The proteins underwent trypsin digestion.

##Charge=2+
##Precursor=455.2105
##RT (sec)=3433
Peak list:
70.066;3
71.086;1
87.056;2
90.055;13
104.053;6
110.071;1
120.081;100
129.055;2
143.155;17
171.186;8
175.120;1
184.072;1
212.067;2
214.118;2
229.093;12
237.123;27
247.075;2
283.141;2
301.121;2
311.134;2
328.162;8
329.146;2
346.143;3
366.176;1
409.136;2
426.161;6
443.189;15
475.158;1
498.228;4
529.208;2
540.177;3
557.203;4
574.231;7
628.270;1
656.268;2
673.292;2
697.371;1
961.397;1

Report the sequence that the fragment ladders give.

The precursor at m/z 455.2105, charge 2+, has a neutral mass of 908.406 Da.

b series from the N-terminal end, starting value H+ (1.007):
b2 229.093: +228.086 = possibly M + P, or N + N
b3 328.162: +99.069 = V
b4 443.189: +115.027 = D
b5 574.231: +131.042 = M
b6 673.292: +99.061 = V
Whole peptide (MH+, less water) minus the last b ion: 218.11 = possibly A + F

Partial sequence: {228.086}VDMV{218.11}.

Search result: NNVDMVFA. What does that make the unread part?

NN accounts for the 228.086 gap (calc. 228.086).
FA accounts for the 218.11 gap (calc. 218.106).
Peptide mass: 908.406 Da (calculated).

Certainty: 99%
Peak labels:
| m/z | ion |
|---|---|
| 90.055 | y1 +A |
| 237.123 | y2 +F |
| 229.093 | b2 +NN |
| 328.162 | b3 +V |
| 443.189 | b4 +D |
| 574.231 | b5 +M |
| 673.292 | b6 +V |
| 212.067 | b2-NH3 |
| 311.134 | b3-NH3 |
| 426.161 | b4-NH3 |
| 557.203 | b5-NH3 |
| 656.268 | b6-NH3 |
| 87.056 | a1 |
| 214.118 | int(NV) |
| 247.075 | int(DM) |
| 329.146 | int(NVD) |
| 346.143 | int(VDM) |
| 104.053 | M immonium |
| 120.081 | F immonium |